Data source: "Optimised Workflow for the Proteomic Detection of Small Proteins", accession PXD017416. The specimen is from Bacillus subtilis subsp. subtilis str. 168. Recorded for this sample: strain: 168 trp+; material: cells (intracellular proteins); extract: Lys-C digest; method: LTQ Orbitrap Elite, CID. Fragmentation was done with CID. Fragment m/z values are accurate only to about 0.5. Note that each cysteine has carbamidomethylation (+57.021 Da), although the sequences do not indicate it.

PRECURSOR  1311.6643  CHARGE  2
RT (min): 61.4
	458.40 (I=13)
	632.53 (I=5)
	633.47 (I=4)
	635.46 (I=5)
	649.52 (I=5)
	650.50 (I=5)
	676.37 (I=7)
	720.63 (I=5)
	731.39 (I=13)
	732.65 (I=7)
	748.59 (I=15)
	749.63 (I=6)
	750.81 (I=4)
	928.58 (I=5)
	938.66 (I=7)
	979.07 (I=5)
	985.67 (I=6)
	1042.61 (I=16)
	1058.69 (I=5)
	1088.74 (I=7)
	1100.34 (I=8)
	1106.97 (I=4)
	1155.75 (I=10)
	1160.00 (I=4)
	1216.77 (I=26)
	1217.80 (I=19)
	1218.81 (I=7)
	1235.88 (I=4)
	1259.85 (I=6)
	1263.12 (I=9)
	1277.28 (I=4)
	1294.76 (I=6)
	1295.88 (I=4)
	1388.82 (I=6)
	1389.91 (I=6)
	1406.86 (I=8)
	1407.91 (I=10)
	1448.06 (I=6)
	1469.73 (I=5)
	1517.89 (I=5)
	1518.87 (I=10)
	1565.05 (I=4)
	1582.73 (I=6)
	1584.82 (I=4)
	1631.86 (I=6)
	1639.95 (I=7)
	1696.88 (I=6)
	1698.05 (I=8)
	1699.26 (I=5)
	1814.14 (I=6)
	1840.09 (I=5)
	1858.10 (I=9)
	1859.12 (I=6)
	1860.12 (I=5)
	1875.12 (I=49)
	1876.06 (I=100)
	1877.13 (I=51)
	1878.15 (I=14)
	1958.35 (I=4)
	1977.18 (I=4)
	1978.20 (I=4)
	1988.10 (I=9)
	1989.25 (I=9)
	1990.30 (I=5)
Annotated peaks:
m/z 676.37: y6
m/z 1058.69: y10
m/z 1517.89: y15
m/z 1875.12: y18
m/z 1988.10: y19
m/z 635.46: b6
m/z 748.59: b7
m/z 1406.86: b13
m/z 1565.05: b15
m/z 985.67: y19-H2O 2+
m/z 731.39: b7-NH3
m/z 1088.74: b10-NH3
m/z 1389.91: b13-NH3
m/z 720.63: a7
m/z 1216.77: b11-H2O or y12
m/z 749.63: b7 iso1
m/z 1989.25: y19 iso1
Proposed peptides: {"VPNNPIIPFIEGDGTGPDIWNAASK": 0.90}
PTMs: none; Theoretical neutral mass: 2621.3126 Da; Error: +0.6 ppm; Intensity explained: 29%; Bonds covered: 6 of 24; Protein: Isocitrate dehydrogenase [NADP] (icd, P39126); Location: 16-40; Protein's organism: Bacillus subtilis; Measured neutral mass: 2621.314 Da; Specificity: one end was not made by the enzyme; Stretches of unproven order: V1-I6, P8-I10, E11-D13, G14-T15, G16-I19, W20-K25